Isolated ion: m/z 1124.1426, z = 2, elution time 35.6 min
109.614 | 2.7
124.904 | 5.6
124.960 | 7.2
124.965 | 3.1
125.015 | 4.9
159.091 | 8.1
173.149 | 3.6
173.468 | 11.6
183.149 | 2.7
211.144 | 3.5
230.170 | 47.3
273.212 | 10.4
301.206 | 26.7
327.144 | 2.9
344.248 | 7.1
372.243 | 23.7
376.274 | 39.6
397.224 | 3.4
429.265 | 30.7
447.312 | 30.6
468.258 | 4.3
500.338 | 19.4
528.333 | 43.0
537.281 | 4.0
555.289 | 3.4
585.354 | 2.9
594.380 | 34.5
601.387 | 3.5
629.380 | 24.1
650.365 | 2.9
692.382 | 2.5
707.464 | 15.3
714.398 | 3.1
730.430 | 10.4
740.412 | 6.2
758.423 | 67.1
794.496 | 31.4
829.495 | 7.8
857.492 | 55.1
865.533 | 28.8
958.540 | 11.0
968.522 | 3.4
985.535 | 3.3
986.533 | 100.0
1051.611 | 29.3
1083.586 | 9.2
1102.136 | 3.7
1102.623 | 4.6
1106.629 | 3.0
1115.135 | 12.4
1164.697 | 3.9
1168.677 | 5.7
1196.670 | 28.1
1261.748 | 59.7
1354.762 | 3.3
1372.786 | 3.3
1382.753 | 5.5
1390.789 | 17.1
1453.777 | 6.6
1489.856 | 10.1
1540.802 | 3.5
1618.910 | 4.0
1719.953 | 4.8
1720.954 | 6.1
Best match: (+229.16)-AAGVTEVEPIWASLFAK(+229.16)
Confidence in the match: very high, 99%
Mods: a TMT 6/10/11-plex tag on the N-terminus and a TMT 6/10/11-plex tag on K17 | Calculated monoisotopic mass: 2246.2717 Da | Bonds covered: 16 of 16 | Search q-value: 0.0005
Peak annotations:
159.091 → Imm-W
183.149 → internal PI-CO
211.144 → internal PI
230.170 → cleaved tag
273.212 → a1
301.206 → b1
344.248 → a2
372.243 → b2
376.274 → y1
397.224 → internal PIW
429.265 → b3
447.312 → y2
468.258 → internal PIWA
500.338 → a4
528.333 → b4
555.289 → internal PIWAS
594.380 → y3
601.387 → a5
629.380 → b5
707.464 → y4
730.430 → a6
740.412 → b6-H2O
758.423 → b6
794.496 → y5
829.495 → a7
857.492 → b7
865.533 → y6
958.540 → a8
968.522 → b8-H2O
986.533 → b8
1051.611 → y7
1083.586 → b9
1115.135 → parent-H2O^2
1164.697 → y8
1168.677 → a10
1196.670 → b10
1261.748 → y9
1354.762 → a11
1372.786 → y10-H2O
1382.753 → b11
1390.789 → y10
1453.777 → b12
1489.856 → y11
1618.910 → y12
1719.953 → y13
1720.954 → y13 13C

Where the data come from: Sample origin: Thermochaetoides thermophila. Conditions of this sample: strain: CGMCC 3.17990; material: mycelium; medium: CCM medium; time: 3 days growth; temperature: 30, 50 and 55 °C mixed in one TMT set; fraction: 16. The peptides come from proteins digested with trypsin. The fragmentation method was HCD, and the measurements were made on Q Exactive Plus.